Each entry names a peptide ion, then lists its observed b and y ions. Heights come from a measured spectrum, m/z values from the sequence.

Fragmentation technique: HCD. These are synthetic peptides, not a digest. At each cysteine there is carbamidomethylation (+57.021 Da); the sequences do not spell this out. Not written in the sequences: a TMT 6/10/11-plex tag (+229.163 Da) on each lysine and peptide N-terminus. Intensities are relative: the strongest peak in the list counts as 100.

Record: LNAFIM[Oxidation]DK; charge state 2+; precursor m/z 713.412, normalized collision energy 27
343.254  37 [b1]
376.276  100 [y1]
457.297  15 [b2]
491.303  8 [y2]
528.334  14 [b3]
638.338  10 [y3]
675.403  15 [b4]
751.422  8 [y4]
788.487  9 [b5]
898.491  7 [y5]
935.522  3 [b6]
969.528  4 [y6]
1050.549  24 [b7]
1083.571  10 [y7]

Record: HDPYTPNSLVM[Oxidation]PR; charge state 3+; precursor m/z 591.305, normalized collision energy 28
175.119  6 [y1]
241.632  8 [b2++]
272.172  8 [y2]
290.158  24 [b3++]
367.229  6 [b1]
371.690  29 [b4++]
416.721  1 [y7++]
419.207  11 [y3]
422.214  27 [b5++]
465.247  100 [y8++]
470.740  4 [b6++]
482.256  78 [b2]
515.771  18 [y9++]
518.276  33 [y4]
527.761  5 [b7++]
571.277  8 [b8++]
579.309  24 [b3]
631.360  17 [y5]
718.392  27 [y6]
742.372  32 [b4]
799.398  13 [b12++]
832.435  22 [y7]
843.420  44 [b5]
929.487  59 [y8]
1030.535  5 [y9]

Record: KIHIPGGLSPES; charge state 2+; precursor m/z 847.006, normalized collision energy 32
235.092  3 [y2]
332.145  51 [y3]
419.177  20 [y4]
552.868  10 [b6++]
581.379  33 [b7++]
587.428  35 [b1]
637.921  29 [b8++]
681.437  37 [b9++]
700.512  23 [b2]
743.357  48 [y8]
794.485  22 [b11++]
837.571  100 [b3]
856.441  3 [y9]
950.655  77 [b4]
993.500  2 [y10]
1104.729  2 [b6]
1161.751  5 [b7]
1274.835  4 [b8]
1361.867  5 [b9]

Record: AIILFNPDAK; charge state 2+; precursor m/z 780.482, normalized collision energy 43
301.207  90 [b1]
376.276  24 [y1]
414.291  100 [b2]
447.313  75 [y2]
527.375  76 [b3]
562.340  5 [y3]
640.460  46 [b4]
659.393  43 [y4]
773.435  13 [y5]
787.528  14 [b5]
901.571  8 [b6]
920.504  9 [y6]
1033.588  6 [y7]
1113.651  2 [b8]
1146.672  2 [y8]
1259.756  1 [y9]

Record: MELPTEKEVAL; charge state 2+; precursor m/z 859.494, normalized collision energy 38
361.211  31 [b1]
490.253  100 [b2]
603.337  66 [b3]
644.373  17 [b7++]
708.894  79 [b8++]
758.428  55 [b9++]
788.508  15 [y5]
793.947  31 [b10++]
801.438  9 [b5]
930.480  12 [b6]
1018.598  6 [y7]
1115.651  53 [y8]
1228.735  6 [y9]
1357.778  10 [y10]